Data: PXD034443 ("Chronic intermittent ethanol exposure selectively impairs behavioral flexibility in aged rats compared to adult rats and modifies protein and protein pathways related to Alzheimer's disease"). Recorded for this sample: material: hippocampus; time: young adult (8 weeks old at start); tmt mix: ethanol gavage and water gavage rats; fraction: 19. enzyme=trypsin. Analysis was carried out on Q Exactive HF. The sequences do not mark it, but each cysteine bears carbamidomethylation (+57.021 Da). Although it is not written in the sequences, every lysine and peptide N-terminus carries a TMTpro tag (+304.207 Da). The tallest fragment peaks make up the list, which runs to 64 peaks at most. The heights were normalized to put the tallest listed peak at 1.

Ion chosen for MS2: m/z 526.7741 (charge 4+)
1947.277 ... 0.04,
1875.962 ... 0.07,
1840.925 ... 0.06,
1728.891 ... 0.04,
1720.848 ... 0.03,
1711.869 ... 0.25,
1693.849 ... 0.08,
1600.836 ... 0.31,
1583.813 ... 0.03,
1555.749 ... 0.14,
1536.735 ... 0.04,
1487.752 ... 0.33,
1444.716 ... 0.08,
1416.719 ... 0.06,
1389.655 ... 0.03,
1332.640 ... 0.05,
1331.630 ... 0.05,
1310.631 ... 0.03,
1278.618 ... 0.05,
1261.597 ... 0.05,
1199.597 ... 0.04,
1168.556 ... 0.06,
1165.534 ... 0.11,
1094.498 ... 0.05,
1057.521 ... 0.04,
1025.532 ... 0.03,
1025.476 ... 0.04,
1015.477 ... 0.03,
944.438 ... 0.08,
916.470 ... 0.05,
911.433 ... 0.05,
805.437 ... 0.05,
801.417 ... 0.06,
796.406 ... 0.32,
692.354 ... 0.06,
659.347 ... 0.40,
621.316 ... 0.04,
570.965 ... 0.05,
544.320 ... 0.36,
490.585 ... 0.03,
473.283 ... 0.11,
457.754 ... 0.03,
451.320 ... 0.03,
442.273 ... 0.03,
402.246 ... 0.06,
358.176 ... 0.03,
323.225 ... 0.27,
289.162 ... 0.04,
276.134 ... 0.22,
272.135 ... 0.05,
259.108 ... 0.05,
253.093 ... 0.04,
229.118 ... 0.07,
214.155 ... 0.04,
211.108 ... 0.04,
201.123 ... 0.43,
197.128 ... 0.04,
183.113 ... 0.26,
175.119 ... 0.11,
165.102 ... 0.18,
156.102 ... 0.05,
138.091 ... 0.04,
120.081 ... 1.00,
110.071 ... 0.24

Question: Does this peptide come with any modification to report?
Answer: No modification to report.

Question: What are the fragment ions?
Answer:
imm. H 110.071
imm. F 120.081
y1 175.119
DH internal 253.093
y2-NH3 272.135
FQ internal 276.134
y2 289.162
y3 402.246
y4 473.283
y5 544.320
y6 659.347
y7 796.406
y8 911.433
y9 1025.476
y10-H2O 1094.498
y11-H2O 1165.534
y12-H2O 1278.618

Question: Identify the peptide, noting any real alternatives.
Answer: EVFQIASNDHDAAINR, secure, 99%